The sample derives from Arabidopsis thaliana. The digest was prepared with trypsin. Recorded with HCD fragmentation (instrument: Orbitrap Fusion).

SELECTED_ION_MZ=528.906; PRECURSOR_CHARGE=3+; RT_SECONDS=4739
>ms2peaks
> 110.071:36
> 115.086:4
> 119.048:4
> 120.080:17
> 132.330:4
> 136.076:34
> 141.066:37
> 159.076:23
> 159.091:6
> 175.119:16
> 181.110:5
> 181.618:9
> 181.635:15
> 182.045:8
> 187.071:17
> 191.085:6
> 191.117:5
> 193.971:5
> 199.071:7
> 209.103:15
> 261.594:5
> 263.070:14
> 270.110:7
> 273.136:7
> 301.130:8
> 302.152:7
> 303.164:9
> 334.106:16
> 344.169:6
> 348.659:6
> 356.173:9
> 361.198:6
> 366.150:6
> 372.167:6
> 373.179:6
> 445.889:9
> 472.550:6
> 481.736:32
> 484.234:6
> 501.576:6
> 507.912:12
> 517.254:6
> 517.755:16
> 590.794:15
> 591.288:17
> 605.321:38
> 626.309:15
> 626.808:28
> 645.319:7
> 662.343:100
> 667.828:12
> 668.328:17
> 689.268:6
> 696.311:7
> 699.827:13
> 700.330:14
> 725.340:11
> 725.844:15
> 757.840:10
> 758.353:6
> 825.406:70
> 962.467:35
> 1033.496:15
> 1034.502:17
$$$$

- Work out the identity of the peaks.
  110.071 → imm H
120.080 → imm F
136.076 → imm Y
159.076 → a2
159.091 → imm W
175.119 → y1
181.110 → int(AH-CO)
187.071 → b2
209.103 → int(AH)
263.070 → int(DM[Oxidation])
270.110 → b3-CH4SO
273.136 → int(HY-CO)
301.130 → int(HY)
302.152 → int(GPF)
303.164 → y4++
334.106 → b3
344.169 → y2-NH3
356.173 → int(FAH)
361.198 → y2
366.150 → int(M[Oxidation]AF)
372.167 → int(AHY)
481.736 → y7++
517.254 → y8++
590.794 → y9++
605.321 → y4
626.309 → y10++
645.319 → y5-NH3
662.343 → y5
667.828 → y11-CH4SO++
668.328 → y11-CH4SO++ 13C
696.311 → b7-CH4SO
699.827 → y11++
700.330 → y11++ 13C
825.406 → y6
962.467 → y7
1033.496 → y8
1034.502 → y8 13C

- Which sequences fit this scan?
  ADM[Oxidation]AFAHYGPFWR 0.99

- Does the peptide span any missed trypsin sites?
  Count: 0.

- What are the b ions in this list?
  b2 and b3.